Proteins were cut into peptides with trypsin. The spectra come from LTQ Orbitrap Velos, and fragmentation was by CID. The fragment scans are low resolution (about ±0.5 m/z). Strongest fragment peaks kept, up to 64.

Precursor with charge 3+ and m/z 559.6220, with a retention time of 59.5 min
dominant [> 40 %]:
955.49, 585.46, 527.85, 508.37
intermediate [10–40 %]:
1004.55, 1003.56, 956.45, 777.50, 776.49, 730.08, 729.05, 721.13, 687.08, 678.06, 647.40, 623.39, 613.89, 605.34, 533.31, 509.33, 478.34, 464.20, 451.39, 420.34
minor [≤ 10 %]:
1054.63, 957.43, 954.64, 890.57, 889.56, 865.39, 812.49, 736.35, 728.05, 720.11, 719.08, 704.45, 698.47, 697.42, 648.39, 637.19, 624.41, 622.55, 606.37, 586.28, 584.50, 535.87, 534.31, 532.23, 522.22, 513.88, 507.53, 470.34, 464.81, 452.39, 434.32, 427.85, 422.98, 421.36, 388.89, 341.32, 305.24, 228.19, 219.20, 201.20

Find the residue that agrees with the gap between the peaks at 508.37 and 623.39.
Difference 115.02, in line with aspartate (D) (residue mass 115.03).

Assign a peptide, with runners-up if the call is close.
[iTRAQ8plex]-EGVGYDEDGK[iTRAQ8plex] - 98%

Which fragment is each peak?
451.39 (y1) | 508.37 (y2) | 623.39 (y3) | 622.55 (y9²⁺) | 647.40 (b4) | 1054.63 (b7) | 527.85 (b7²⁺) | 585.46 (b8²⁺) | 452.39 (y1+i) | 509.33 (y2+i) | 624.41 (y3+i) | 648.39 (b4+i)

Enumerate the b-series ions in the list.
b4, b7 and b8.

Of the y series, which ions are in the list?
y1, y2, y3 and y9.